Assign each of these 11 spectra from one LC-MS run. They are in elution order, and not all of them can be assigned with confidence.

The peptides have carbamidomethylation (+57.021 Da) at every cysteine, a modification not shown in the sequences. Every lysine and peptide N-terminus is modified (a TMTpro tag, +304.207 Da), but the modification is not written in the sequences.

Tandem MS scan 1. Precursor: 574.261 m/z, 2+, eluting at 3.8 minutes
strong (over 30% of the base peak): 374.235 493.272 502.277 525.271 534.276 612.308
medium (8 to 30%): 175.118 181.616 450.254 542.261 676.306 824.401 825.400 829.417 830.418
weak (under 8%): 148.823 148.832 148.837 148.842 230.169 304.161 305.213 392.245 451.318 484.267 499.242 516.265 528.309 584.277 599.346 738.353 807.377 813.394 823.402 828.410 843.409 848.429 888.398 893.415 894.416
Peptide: S(+79.97)PGAM(+15.99)ER
Confidence in the match: highly likely
Alternative assignments: none in contention
Fragment ions:
y1+: 175.118
y2+: 304.161
y6+: 676.306
y6-CH4SO+: 612.308
b3-H3PO4+: 528.309
b4-H3PO4+: 599.346
precursor-H3PO4++: 525.271
precursor-CH4SO++: 542.261
tag ion: 305.213

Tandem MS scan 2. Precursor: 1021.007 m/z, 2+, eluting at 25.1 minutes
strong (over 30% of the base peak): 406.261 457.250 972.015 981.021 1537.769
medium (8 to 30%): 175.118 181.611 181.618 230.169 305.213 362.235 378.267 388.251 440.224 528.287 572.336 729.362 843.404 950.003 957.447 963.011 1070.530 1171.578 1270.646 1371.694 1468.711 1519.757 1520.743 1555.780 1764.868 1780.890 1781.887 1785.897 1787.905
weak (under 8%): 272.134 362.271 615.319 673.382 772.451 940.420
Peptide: TPS(+79.97)TVTLNNNSAPANR
Confidence in the match: highly likely
Alternative assignments: T(+79.97)PSTVTLNNNSAPANR [less likely]
The peaks do not settle the modification site.
Fragment ions (first sequence):
y1+: 175.118
y4+: 457.250
y5+: 528.287
y6+: 615.319
y7+: 729.362
y8+: 843.404
y9+: 957.447
y10+: 1070.530
y11+: 1171.578
y12+: 1270.646
y13+: 1371.694
b1+: 406.261
y2-NH3+: 272.134
y4-NH3+: 440.224
y9-NH3+: 940.420
y15-H3PO4+: 1537.769
b3-H3PO4+: 572.336
b4-H3PO4+: 673.382
b5-H3PO4+: 772.451
a1+: 378.267
precursor-H3PO4++: 972.015
tag ion: 305.213

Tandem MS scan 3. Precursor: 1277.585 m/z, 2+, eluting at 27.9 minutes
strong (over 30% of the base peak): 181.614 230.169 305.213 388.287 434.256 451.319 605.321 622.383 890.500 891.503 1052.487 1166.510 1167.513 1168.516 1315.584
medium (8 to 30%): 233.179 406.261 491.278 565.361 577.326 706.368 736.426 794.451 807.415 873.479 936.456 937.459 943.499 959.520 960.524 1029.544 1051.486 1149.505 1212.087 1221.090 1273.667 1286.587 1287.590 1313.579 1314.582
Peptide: EGNTTEDDFPSS(+79.97)PGNGNK
Confidence in the match: highly likely
Alternative assignments: none in contention
Fragment ions:
y1+: 451.319
y2+: 565.361
y3+: 622.383
y4+: 736.426
y6+: 890.500
b1+: 434.256
b2+: 491.278
b3+: 605.321
b4+: 706.368
b5+: 807.415
b6+: 936.456
b7+: 1051.486
b8+: 1166.510
b9+: 1313.579
y6-NH3+: 873.479
y7-H3PO4+: 959.520
a1+: 406.261
a3+: 577.326
tag ion: 305.213

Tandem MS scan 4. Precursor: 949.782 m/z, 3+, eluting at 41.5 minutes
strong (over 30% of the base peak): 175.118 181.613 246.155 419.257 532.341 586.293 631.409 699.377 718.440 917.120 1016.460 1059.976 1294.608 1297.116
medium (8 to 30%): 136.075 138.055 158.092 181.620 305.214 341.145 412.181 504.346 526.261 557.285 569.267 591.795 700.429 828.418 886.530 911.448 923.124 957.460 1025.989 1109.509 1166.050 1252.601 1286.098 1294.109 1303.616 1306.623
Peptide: NLVSPAYCTQES(+79.97)REEIPGGEAR
Confidence in the match: highly likely
Alternative assignments: NLVSPAYCT(+79.97)QESREEIPGGEAR [less likely]
The peaks do not settle the modification site.
Fragment ions (first sequence):
y1+: 175.118
y2+: 246.155
y6+: 586.293
y7+: 699.377
y8+: 828.418
y9+: 957.460
y10++: 557.285
b1+: 419.257
b2+: 532.341
b3+: 631.409
b4+: 718.440
b6+: 886.530
y1-NH3+: 158.092
y6-NH3+: 569.267
y11-H3PO4++: 591.795
y18-H3PO4++: 1016.460
y19-H3PO4++: 1059.976
y20-H3PO4++: 1109.509
y21-H3PO4++: 1166.050
b4-H2O+: 700.429
b15-H3PO4++: 1025.989
b20-H3PO4++: 1252.601
a2+: 504.346
precursor-H3PO4+++: 917.120
int. PGGE: 341.145
int. PGGEA: 412.181
imm Y: 136.075
tag ion: 305.214

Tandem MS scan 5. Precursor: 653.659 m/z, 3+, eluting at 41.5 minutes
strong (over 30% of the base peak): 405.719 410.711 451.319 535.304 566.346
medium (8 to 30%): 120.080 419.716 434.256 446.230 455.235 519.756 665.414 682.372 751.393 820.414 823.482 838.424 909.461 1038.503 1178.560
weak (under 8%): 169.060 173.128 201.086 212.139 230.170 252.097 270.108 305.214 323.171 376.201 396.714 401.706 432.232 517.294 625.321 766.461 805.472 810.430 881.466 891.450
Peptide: ETFS(+79.97)SAEGTVDK
Confidence in the match: highly likely
Alternative assignments: ETFSS(+79.97)AEGTVDK [less likely]
The peaks do not settle the modification site.
Fragment ions (first sequence):
y1+: 451.319
y2+: 566.346
y3+: 665.414
y4+: 766.461
y5+: 823.482
b1+: 434.256
b2+: 535.304
b3+: 682.372
y5-H2O+: 805.472
b2-H2O+: 517.294
b4-H3PO4+: 751.393
b5-H3PO4+: 838.424
b6-H3PO4+: 909.461
b7-H3PO4+: 1038.503
int. AE: 201.086
imm F: 120.080
tag ion: 305.214

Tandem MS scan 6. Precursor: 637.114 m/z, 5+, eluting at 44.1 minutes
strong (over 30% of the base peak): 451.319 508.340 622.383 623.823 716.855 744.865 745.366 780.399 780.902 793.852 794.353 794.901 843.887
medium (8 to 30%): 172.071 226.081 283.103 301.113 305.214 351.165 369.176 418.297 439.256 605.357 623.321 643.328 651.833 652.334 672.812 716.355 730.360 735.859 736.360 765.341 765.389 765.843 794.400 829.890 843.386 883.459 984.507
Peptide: LSSERPSS(+79.97)DGEGVVENGITTCNGK
Confidence in the match: about even
Alternative assignments: LSSERPS(+79.97)SDGEGVVENGITTCNGK [less likely]; LS(+79.97)SERPSSDGEGVVENGITTCNGK [less likely]; LSS(+79.97)ERPSSDGEGVVENGITTCNGK [less likely]
The peaks do not settle the modification site.
Fragment ions (first sequence):
y1+: 451.319
y2+: 508.340
y3+: 622.383
y5+: 883.459
y6+: 984.507
b1+: 418.297
b5++: 439.256
b11++: 765.341
b12++: 793.852
b13++: 843.386
y3-NH3+: 605.357
y4-NH3+: 765.389
b9-H3PO4++: 623.321
b10-H3PO4++: 651.833
b11-H3PO4++: 716.355
b12-H3PO4++: 744.865
b13-H3PO4++: 794.400
int. NG: 172.071
int. ENG-H2O: 283.103
int. ENG: 301.113
tag ion: 305.214
b9-H3PO4++ 13C: 623.823
b10-H3PO4++ 13C: 652.334
b11-H3PO4++ 13C: 716.855
b12-H3PO4++ 13C: 745.366
b12++ 13C: 794.353
b13-H3PO4++ 13C: 794.901
b13++ 13C: 843.887

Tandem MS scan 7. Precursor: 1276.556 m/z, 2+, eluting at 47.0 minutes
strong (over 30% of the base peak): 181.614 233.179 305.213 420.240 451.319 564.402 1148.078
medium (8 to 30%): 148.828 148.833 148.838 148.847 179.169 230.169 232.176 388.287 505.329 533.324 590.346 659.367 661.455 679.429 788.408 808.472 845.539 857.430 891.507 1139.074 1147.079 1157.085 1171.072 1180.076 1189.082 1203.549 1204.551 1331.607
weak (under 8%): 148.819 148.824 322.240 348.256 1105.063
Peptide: DIGS(+79.97)ES(+79.97)TEDQAM(+15.99)EDIK
Confidence in the match: about even
Alternative assignments: DIGS(+79.97)EST(+79.97)EDQAM(+15.99)EDIK [less likely]; DIGSES(+79.97)T(+79.97)EDQAM(+15.99)EDIK [less likely]
The peaks do not settle the modification site.
Fragment ions (first sequence):
y1+: 451.319
y2+: 564.402
y3+: 679.429
y4+: 808.472
b1+: 420.240
b2+: 533.324
b3+: 590.346
y5-CH4SO+: 891.507
b4-H3PO4+: 659.367
b5-H3PO4+: 788.408
a2+: 505.329
tag ion: 305.213

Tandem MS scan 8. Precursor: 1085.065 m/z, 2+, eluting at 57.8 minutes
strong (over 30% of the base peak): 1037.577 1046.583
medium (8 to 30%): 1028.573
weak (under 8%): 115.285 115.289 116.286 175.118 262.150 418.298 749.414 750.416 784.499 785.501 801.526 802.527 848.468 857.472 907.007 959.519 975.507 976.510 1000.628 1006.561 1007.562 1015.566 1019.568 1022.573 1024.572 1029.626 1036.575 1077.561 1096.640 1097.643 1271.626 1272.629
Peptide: LGGLRPES(+79.97)PESLTSVSR
Confidence in the match: highly likely
Alternative assignments: none in contention
Fragment ions:
y1+: 175.118
y2+: 262.150
y7+: 749.414
y9+: 975.507
b1+: 418.298
b5+: 801.526
b5-NH3+: 784.499
b8-H3PO4+: 1096.640

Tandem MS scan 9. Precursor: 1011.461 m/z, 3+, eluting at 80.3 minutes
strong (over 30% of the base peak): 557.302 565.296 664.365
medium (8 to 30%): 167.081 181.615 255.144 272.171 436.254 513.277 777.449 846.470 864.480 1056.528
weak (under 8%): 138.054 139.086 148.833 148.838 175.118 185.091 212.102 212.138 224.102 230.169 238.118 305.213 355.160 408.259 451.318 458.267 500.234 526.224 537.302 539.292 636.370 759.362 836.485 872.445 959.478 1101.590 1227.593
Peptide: MEVLSPAS(+79.97)PGGLS(+79.97)DGNPSLSDPSTPR
Confidence in the match: highly likely
Alternative assignments: none in contention
Fragment ions:
y1+: 175.118
y2+: 272.171
y5+: 557.302
y7+: 759.362
y8+: 872.445
y9+: 959.478
y10+: 1056.528
y12+: 1227.593
b1+: 436.254
b2+: 565.296
b3+: 664.365
b4+: 777.449
b5+: 864.480
y2-NH3+: 255.144
y5-H2O+: 539.292
b5-H2O+: 846.470
b8-H3PO4+: 1101.590
a1+: 408.259
a2+: 537.302
a3+: 636.370
a5+: 836.485
int. SP-H2O: 167.081
int. SP: 185.091
int. NP: 212.102
int. PSLSD: 500.234
tag ion: 305.213

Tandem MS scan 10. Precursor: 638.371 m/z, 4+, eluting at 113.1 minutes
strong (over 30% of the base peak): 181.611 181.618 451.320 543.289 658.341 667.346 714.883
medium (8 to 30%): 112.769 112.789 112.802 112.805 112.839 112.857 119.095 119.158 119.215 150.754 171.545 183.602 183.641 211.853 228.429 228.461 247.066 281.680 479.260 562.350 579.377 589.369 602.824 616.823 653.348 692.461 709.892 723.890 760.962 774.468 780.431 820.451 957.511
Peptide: LLCEHQFTIIVAELQK
Confidence in the match: almost certain
Alternative assignments: none in contention
Fragment ions:
y1+: 451.320
y2+: 579.377
y3+: 692.461
b4+: 820.451
b5+: 957.511
b5++: 479.260
b6++: 543.289
b7++: 616.823
b8++: 667.346
b9++: 723.890
b10++: 780.431
y2-NH3+: 562.350
y2-NH3++: 281.680
b8-H2O++: 658.341
b9-H2O++: 714.883

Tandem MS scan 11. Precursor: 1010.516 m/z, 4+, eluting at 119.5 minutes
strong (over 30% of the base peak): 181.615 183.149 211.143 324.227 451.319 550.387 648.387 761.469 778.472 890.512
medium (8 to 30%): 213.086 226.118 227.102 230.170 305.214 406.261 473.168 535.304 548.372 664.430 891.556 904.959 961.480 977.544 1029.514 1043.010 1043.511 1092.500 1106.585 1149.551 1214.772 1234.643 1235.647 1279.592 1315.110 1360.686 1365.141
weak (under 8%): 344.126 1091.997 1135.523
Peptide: TELLESEQGS(+79.97)PNVHNYPDMEAVPLLLNNVK
Confidence in the match: almost certain
Alternative assignments: none in contention
Fragment ions:
y1+: 451.319
y2+: 550.387
y3+: 664.430
y4+: 778.472
y5+: 891.556
y8+: 1214.772
b1+: 406.261
b2+: 535.304
b3+: 648.387
b4+: 761.469
b5+: 890.512
b6+: 977.544
b7+: 1106.585
b8+: 1234.643
b16++: 1091.997
b10-H3PO4+: 1360.686
b15-H3PO4++: 961.480
b16-H3PO4++: 1043.010
int. PL-CO: 183.149
int. PL: 211.143
int. PD: 213.086
int. PLL: 324.227
int. PDM: 344.126
int. PDME: 473.168
tag ion: 305.214
b16-H3PO4++ 13C: 1043.511
b16++ 13C: 1092.500
b8+ 13C: 1235.647

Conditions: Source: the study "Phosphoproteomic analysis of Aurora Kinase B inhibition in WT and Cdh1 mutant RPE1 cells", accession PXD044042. Sample origin: Homo sapiens. The proteins were cleaved with trypsin. Which instrument and fragmentation? Orbitrap Eclipse and HCD.